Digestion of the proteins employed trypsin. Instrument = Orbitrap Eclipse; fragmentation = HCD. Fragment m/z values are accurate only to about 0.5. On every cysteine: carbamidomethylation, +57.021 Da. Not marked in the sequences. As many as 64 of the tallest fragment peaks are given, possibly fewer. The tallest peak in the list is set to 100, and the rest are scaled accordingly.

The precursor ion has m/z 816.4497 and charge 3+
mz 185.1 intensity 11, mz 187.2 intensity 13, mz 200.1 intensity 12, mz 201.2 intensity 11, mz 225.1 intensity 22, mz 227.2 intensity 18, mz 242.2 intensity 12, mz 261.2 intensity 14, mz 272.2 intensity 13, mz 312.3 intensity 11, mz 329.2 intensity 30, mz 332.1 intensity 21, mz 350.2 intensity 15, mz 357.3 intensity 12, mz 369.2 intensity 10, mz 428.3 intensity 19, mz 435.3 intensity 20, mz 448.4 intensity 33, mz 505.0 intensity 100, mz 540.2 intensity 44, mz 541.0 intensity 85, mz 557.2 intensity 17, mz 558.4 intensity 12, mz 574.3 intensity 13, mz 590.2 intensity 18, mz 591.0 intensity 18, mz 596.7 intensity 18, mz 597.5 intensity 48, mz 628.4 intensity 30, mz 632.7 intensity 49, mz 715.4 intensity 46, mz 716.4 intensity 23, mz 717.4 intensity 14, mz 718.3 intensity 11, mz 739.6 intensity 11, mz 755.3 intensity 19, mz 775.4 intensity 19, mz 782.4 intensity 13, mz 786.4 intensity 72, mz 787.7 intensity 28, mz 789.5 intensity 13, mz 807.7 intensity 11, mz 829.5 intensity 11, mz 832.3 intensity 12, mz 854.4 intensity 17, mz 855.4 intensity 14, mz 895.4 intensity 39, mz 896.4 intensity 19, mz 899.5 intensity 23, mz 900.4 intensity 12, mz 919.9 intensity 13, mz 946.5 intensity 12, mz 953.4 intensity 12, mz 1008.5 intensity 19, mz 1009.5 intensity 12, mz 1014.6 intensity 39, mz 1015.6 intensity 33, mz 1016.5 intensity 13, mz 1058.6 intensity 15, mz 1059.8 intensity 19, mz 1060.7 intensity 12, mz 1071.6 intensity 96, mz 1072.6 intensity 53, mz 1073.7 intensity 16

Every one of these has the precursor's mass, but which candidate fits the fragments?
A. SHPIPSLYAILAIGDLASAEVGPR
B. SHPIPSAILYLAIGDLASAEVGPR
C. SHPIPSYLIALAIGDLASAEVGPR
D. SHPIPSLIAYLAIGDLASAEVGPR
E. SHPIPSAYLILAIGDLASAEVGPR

SHPIPSYLIALAIGDLASAEVGPR, listed as C.

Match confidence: 0.99
Marked peaks: {"y2 +PR": 272.2, "y3 +G": 329.2, "y4 +V": 428.3, "y5 +E": 557.2, "y7 +SA": 715.4, "y8 +A": 786.4, "y9 +L": 899.5, "y10 +D": 1014.6, "y11 +G": 1071.6, "b2 +SH": 225.1, "b4 +PI": 435.3, "b7 +PSY": 782.4, "b8 +L": 895.4, "b8++": 448.4, "b9 +I": 1008.5, "b9++": 505.0, "b12++ +ALA": 632.7, "y6 or y13++": 628.4, "y7 13C": 716.4, "b8 13C": 896.4, "y9 13C": 900.4, "b9 13C": 1009.5, "y11 13C": 1072.6}